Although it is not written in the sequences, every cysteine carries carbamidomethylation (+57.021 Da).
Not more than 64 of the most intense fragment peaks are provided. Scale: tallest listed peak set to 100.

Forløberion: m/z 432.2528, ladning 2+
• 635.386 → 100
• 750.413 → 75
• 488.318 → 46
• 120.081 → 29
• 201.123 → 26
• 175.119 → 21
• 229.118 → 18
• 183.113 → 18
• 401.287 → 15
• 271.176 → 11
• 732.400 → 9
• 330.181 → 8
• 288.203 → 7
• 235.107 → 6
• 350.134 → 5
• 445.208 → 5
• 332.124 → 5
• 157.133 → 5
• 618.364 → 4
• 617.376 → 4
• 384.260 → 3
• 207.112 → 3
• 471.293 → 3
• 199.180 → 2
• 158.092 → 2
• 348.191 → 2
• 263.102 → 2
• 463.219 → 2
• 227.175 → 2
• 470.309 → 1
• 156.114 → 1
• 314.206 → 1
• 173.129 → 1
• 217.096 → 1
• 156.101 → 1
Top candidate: [Acetyl]-VSFSLLR [50%]; alternatively [Acetyl]-VSFSIIR [50%]
Mass alone cannot separate the I and L versions.
Measured neutral mass: 862.491 Da
Peak annotations, taking the likeliest candidate:
175.119 → y1
288.203 → y2
401.287 → y3
488.318 → y4
635.386 → y5
229.118 → b2
463.219 → b4
158.092 → y1-17
271.176 → y2-17
384.260 → y3-17
470.309 → y4-18
471.293 → y4-17
617.376 → y5-18
618.364 → y5-17
445.208 → b4-18
201.123 → a2
348.191 → a3
199.180 → int. LL-28
207.112 → int. SF-28
217.096 → int. SF-18
227.175 → int. LL
235.107 → int. SF
314.206 → int. SLL
120.081 → imm F

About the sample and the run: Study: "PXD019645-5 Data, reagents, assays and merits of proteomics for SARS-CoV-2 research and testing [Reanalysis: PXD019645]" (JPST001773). Digestion enzyme: trypsin. Acquisition instrument: Orbitrap Fusion Lumos.